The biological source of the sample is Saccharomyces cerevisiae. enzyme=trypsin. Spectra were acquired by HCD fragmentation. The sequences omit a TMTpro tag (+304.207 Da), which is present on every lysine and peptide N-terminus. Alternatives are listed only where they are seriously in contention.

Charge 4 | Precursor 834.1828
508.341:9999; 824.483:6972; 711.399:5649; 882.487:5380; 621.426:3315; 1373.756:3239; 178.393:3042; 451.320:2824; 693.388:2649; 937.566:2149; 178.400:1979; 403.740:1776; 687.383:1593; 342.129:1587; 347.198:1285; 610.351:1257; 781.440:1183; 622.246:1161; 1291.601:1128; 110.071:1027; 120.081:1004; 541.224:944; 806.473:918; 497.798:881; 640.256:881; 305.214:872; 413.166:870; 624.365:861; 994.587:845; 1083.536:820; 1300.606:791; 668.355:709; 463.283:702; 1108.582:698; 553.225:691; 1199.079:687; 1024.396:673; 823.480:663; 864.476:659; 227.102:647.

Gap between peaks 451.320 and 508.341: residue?
Gap 57.021: glycine (G), residue mass 57.021.

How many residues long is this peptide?
Residue count: 25.

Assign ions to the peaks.
451.320: y1 +K
508.341: y2 +G
621.426: y3 +L
1373.756: y10
687.383: y10++
1083.536: y16++
1199.079: y19++ +GSS
463.283: b2 +AS
610.351: b3 +F
711.399: b4 +T
824.483: b5 +L
937.566: b6 +I
994.587: b7 +G
1300.606: b21++
693.388: b4-H2O
806.473: b5-H2O
1291.601: b21-H2O++
553.225: internal-PPNDE
640.256: internal-PPNDES
110.071: imm H
120.081: imm F
305.214: tag ion

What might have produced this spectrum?
#1 ASFTLIGSSSFEEYHPPNDESLLGK [99%]

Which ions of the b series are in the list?
b2, b3, b4, b5, b6, b7 and b21.

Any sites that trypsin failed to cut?
None.